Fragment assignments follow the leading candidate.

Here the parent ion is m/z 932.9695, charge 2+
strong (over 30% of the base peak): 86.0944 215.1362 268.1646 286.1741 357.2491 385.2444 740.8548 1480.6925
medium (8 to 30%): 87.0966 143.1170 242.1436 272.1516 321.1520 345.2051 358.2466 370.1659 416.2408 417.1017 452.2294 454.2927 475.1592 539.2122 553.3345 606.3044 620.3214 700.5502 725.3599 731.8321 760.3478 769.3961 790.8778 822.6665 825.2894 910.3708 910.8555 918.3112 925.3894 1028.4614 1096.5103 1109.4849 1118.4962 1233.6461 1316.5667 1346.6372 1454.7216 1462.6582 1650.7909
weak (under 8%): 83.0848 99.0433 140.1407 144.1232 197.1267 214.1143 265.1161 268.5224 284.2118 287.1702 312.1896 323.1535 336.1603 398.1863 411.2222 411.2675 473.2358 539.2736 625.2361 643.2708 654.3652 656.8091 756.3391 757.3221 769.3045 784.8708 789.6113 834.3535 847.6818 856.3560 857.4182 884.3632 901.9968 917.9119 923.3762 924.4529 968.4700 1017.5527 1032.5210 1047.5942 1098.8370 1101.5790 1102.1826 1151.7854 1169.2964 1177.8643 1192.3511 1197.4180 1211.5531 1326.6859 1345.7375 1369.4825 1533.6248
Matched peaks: 86.0944 [imm L/I] | 87.0966 [imm L/I iso1] | 197.1267 [b2-H2O] | 215.1362 [b2] | 265.1161 [internal TY] | 268.1646 [b3-H2O] | 286.1741 [b3] | 357.2491 [a4] | 385.2444 [b4] | 411.2222 [y3] | 539.2736 [y5] | 553.3345 [b6] | 656.8091 [y11^2+] | 725.3599 [y6] | 731.8321 [y13-H2O^2+] | 740.8548 [y13^2+] | 769.3961 [b8] | 924.4529 [p-NH3^2+] | 1096.5103 [y9] | 1211.5531 [y10] | 1454.7216 [b14] | 1462.6582 [y13-H2O] | 1480.6925 [y13] | 1650.7909 [y15]
Proposed peptides:
1) ITAVPATDEEIWGATYK | 99%
Monoisotopic mass: 1863.9254 Da
Precursor mass error: -0.5 ppm
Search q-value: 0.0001

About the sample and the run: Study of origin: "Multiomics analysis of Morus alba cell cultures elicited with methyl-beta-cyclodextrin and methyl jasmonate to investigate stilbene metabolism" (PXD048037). Organism(s): Morus alba. The sample was digested using trypsin. Data were collected with CID fragmentation on 6550 iFunnel Q-TOF LC/MS.